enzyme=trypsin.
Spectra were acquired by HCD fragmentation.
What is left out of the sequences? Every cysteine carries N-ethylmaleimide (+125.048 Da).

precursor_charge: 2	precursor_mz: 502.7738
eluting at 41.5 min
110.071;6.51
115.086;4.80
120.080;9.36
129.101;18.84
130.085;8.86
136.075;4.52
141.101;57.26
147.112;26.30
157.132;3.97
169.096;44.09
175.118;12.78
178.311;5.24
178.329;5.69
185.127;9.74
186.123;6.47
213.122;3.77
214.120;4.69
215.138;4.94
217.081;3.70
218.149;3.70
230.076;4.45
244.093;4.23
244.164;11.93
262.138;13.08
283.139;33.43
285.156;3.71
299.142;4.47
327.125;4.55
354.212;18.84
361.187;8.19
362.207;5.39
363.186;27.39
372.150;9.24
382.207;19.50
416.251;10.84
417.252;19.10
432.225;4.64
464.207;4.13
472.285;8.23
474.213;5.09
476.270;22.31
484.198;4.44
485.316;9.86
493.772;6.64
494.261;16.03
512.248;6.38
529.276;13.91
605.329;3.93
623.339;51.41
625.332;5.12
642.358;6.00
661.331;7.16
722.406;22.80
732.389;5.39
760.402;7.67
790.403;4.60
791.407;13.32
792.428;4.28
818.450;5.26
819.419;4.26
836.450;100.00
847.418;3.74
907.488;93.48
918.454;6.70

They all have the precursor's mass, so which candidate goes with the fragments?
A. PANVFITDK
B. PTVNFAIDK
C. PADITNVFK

A = PANVFITDK.

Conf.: near certain, 99%
What each peak is: 120.080 = imm(F), 129.101 = y1-H2O, 130.085 = y1-NH3, 141.101 = a2, 147.112 = y1, 169.096 = b2, 186.123 = internal-NV-CO, 214.120 = internal-NV, 215.138 = internal-IT, 217.081 = internal-TD, 262.138 = y2, 283.139 = b3, 285.156 = internal-ANV, 354.212 = a4, 361.187 = internal-NVF, 362.207 = internal-FIT, 363.186 = y3, 382.207 = b4, 432.225 = internal-ANVF, 476.270 = y4, 493.772 = precursor-H2O++, 494.261 = precursor-NH3++, 512.248 = b5-NH3, 529.276 = b5, 605.329 = y5-H2O, 623.339 = y5, 625.332 = b6-NH3, 642.358 = b6, 722.406 = y6, 819.419 = y7-NH3, 836.450 = y7, 907.488 = y8